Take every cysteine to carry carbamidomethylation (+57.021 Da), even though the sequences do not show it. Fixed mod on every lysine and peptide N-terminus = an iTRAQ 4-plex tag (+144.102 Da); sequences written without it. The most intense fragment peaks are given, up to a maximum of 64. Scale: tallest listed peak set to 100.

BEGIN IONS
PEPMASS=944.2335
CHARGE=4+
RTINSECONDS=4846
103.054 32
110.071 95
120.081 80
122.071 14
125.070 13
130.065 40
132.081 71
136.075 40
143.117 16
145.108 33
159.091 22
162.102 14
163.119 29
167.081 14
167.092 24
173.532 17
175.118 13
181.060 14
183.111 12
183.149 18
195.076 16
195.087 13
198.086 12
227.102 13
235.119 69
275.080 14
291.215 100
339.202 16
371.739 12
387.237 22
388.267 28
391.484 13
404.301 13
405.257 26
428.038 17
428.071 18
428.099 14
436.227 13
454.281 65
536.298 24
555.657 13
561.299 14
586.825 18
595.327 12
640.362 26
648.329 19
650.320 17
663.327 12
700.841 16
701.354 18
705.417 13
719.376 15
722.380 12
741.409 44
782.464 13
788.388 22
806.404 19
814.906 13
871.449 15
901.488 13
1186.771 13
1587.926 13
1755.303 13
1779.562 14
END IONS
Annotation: y1 +K (291.215), y2 +Y (454.281), y3 +W (640.362), y4 +T (741.409), y8++ (595.327), b2 +IE (387.237), b4 +SS (561.299), b5 +S (648.329), b6 +A (719.376), b7 +S (806.404), b12++ (650.320), b13++ +T (700.841), b15++ +LD (814.906), b16++ +L (871.449), y8-NH3++ (586.825), b6-H2O (701.354), b7-H2O (788.388), b8-H2O (901.488), int(GH-CO) (167.092), int(GH) (195.087), int(PH) (235.119), int(NC) (275.080), H immonium (110.071), Y immonium (136.075), W immonium (159.091), cleaved tag (145.108)
Peptide matches:
  IESSSASLAN(+0.98)GHTLDLNCLVASQAPHTITWYK, 85%
Mods: deamidation on N10
Elemental formula: C160[13C]6H261N43[15N]2O53S
Calculated monoisotopic mass: 3772.8974 Da
Bonds covered: 14 of 31
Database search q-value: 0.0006
Organism: Homo sapiens
Neutral mass: 3772.905 Da
Stretches of unproven order: I1-E2, L8-H12, L14-D15, N17-A24, P25-I28

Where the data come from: Organism(s): Homo sapiens. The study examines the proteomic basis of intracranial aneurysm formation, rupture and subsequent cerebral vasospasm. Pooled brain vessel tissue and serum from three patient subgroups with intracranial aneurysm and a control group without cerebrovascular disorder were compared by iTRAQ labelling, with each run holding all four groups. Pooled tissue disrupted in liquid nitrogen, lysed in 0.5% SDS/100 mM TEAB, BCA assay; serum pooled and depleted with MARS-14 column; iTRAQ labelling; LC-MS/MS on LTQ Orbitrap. Conditions of this sample: material: brain vessel tissue; groups in itraq mix: control and three intracranial aneurysm subgroups (pooled). Protease for the digest: trypsin. Precursors were fragmented using HCD; instrument: LTQ Orbitrap.